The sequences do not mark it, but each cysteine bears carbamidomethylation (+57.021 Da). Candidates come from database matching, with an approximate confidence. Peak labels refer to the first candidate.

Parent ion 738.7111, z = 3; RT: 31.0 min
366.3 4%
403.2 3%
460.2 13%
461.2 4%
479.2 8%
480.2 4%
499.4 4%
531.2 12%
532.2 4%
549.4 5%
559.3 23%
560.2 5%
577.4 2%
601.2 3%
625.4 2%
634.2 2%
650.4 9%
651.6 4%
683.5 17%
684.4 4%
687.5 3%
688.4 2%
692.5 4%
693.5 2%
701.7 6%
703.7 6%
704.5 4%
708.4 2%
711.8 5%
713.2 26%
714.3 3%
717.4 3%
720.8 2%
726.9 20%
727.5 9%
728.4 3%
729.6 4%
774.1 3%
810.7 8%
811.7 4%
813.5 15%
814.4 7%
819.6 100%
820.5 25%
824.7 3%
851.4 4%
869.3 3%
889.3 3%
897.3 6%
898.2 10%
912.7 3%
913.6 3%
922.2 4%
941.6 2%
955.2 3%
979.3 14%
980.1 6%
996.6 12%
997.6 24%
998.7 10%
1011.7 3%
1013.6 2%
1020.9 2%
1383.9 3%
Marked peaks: b3-18 (403.2), b4-18 (460.2), y4-18 (531.2), y4-18 13C (532.2), y4 (549.4), b5-18 (559.3), b5 (577.4), y5 (650.4), y5 13C (651.6), y13-18(2+) (810.7), y6 (813.5), y6 13C (814.4), y13(2+) (819.6), y16(2+) (979.3), y8-17 (996.6), y8 (1013.6)
Rank 1: EQYGVPLREETVYTNFIR, secure
Mods: none | Elemental formula: C100H152N26O31 | Precursor mass error: -0.1 ppm | Explained intensity: 45% | Bond coverage: 6 of 17 | Protein: Flavodoxin family protein (B2M23_09710, A0AAC9QUH4) | Organism: Eubacterium limosum | Observed mass: 2213.111 Da | Order not fixed by the main ion series: E1-Q2, Y3-V5, P6-E10, T11-V12, N15-R18

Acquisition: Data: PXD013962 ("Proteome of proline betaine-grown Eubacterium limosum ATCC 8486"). Sample origin: Eubacterium limosum. Recorded for this sample: strain: ATCC 8486; material: cells; medium: defined medium with 50 mM proline betaine; treatment: growth substrate proline betaine. Proteins were subjected to digestion with trypsin. Spectra were acquired on Orbitrap Fusion. Fragment tolerance: 0.5 m/z.